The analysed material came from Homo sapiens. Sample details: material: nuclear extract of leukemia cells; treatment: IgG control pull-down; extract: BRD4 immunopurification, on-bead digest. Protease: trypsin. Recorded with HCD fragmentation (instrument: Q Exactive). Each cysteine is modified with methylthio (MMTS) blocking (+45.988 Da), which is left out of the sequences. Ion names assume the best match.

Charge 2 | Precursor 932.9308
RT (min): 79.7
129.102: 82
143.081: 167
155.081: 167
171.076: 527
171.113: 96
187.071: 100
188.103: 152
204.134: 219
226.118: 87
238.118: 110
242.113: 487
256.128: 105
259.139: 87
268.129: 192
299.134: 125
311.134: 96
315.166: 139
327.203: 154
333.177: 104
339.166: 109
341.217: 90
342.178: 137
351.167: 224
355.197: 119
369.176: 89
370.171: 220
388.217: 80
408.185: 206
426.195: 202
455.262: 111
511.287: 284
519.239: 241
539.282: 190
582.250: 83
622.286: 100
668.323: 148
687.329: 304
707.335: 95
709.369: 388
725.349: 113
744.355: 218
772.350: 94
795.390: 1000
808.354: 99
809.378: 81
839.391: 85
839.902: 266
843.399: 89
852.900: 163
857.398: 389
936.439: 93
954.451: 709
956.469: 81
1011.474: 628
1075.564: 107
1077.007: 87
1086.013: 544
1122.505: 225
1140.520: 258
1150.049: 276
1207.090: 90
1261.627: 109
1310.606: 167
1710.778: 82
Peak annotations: 772.350 y8, 843.399 y9, 956.469 y10, 1710.778 y18, 155.081 b2, 268.129 b3
Plausible peptides:
1. GPP(+15.99)GP(+15.99)M(+15.99)GPP(+15.99)GLAGPP(+15.99)GESGR: speculative, 10%
2. GPP(+15.99)GPM(+15.99)GP(+15.99)P(+15.99)GLAGPP(+15.99)GESGR: speculative, 10%
Localization is not certain.